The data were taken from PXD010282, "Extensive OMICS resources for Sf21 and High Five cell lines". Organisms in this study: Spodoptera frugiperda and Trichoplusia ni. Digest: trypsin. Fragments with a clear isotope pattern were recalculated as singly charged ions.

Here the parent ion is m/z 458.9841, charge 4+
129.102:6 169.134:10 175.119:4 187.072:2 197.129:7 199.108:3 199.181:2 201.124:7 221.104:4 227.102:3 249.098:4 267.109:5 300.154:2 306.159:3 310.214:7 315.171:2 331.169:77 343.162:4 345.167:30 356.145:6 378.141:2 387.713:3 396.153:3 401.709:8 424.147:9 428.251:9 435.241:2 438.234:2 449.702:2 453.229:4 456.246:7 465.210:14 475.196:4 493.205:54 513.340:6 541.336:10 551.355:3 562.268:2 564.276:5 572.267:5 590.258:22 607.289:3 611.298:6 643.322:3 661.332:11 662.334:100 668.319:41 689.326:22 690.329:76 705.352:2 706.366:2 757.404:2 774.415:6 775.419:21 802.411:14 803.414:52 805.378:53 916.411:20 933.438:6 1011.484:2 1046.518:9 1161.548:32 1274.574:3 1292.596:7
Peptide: LKGELMDLQHGSAFMR
Est. probability: 0.99
Close rivals: none
PTMs: none | Formula: C79H129N23O23S2 | Theoretical neutral mass: 1831.9073 Da | Precursor error: -0.0 ppm | Matched intensity: 26% | Bonds covered: 11 of 15 | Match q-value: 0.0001 | Protein: L-lactate dehydrogenase (LOC113506948, A0A5H1ZR53) | Location: 90-105 | Order taken from the database: L1-E4, S12-A13
Peak identities: 175.119 y1+ | 306.159 y2+ | 453.229 y3+ | 611.298 y5+ | 668.319 y6+ | 805.378 y7+ | 933.438 y8+ | 1046.518 y9+ | 1161.548 y10+ | 1292.596 y11+ | 428.251 b4+ | 541.336 b5+ | 916.411 y8-NH3+ | 572.267 y10-H2O++ | 1274.574 y11-H2O+ | 513.340 a5+ | 300.154 int. GEL